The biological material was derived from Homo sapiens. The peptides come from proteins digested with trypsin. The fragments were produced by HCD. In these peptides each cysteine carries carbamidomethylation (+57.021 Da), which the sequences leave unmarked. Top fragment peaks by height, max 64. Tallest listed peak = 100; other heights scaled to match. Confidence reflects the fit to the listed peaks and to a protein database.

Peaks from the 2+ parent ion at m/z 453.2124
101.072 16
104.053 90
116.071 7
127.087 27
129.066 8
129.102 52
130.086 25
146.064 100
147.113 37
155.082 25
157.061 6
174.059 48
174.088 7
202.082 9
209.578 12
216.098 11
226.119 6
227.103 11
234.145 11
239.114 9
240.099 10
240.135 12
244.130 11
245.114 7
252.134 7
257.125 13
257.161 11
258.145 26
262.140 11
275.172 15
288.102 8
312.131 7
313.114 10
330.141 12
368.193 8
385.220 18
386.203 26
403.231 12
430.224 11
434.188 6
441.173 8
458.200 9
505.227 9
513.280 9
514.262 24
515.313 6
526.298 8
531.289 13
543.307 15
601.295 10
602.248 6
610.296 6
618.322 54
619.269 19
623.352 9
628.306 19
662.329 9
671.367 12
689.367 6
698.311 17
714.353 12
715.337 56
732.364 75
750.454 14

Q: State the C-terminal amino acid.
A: K, lysine.

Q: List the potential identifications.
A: [+42.0106]-MNSQQQK (prob. 99%)

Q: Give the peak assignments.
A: y(1) = 147.11; y(2) = 275.17; y(3) = 403.23; y(4) = 531.29; y(5) = 618.32; y(6) = 732.36; b(1) = 174.06; b(2) = 288.10; y(1)-H2O = 129.10; y(1)-NH3 = 130.09; y(2)-H2O = 257.16; y(2)-NH3 = 258.15; y(3)-H2O = 385.22; y(3)-NH3 = 386.20; y(4)-H2O = 513.28; y(4)-NH3 = 514.26; y(5)-NH3 = 601.30; y(6)-H2O = 714.35; y(6)-NH3 = 715.34; a(1) = 146.06; internal-NS-CO = 174.09; internal-NS = 202.08; internal-SQ = 216.10; internal-QQ = 257.13; internal-NSQ-H2O = 312.13; internal-NSQ = 330.14; internal-NSQQ = 458.20; immonium Q = 101.07; immonium M = 104.05

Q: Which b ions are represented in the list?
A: b1 and b2.

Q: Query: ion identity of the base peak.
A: m/z 146.064 represents a(1), namely the first residue (M), charge 1+, minus CO.